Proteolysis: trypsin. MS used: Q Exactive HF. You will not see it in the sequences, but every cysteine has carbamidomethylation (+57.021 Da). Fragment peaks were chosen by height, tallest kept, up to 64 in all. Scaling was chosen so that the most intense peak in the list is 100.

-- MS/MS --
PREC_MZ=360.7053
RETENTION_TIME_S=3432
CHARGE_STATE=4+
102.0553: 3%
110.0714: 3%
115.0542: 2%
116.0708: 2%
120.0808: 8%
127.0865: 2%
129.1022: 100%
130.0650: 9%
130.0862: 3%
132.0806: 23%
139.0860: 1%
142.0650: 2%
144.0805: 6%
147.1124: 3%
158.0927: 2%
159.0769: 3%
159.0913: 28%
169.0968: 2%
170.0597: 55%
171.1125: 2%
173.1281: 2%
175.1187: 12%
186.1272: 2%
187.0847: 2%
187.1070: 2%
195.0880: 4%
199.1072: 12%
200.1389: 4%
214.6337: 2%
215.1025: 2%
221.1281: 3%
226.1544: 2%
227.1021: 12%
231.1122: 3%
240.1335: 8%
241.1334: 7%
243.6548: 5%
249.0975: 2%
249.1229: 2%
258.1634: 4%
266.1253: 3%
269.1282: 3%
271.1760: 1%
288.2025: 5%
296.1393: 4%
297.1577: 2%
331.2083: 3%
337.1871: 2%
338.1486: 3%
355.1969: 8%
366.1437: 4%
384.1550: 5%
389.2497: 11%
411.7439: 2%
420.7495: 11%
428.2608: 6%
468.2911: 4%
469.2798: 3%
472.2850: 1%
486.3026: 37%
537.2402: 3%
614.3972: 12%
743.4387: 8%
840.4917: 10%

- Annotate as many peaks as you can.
  - y1 +R, 175.1187
- y2 +I, 288.2025
- y3 +T, 389.2497
- y4 +P, 486.3026
- y4++, 243.6548
- y5 +K, 614.3972
- y6 +E, 743.4387
- y7 +P, 840.4917
- y7++, 420.7495
- y1-NH3, 158.0927
- y2-NH3, 271.1760
- y4-H2O, 468.2911
- y4-NH3, 469.2798
- y7-H2O++, 411.7439
- int. KPE-H2O, 337.1871
- int. KPE, 355.1969
- immonium E, 102.0553
- immonium W, 159.0913

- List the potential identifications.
  WVDAKPEKPTIR
Confidence: 99%

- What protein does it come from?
  ATP synthase subunit epsilon, mitochondrial (LOC100306025, C6SXM9), residues 53 to 64 (not unique: other genes encoding it, 1).

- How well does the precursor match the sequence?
  Error in ppm: -0.8 (calculated m/z 360.7056).

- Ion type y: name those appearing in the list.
  y1, y2, y3, y4, y5, y6 and y7.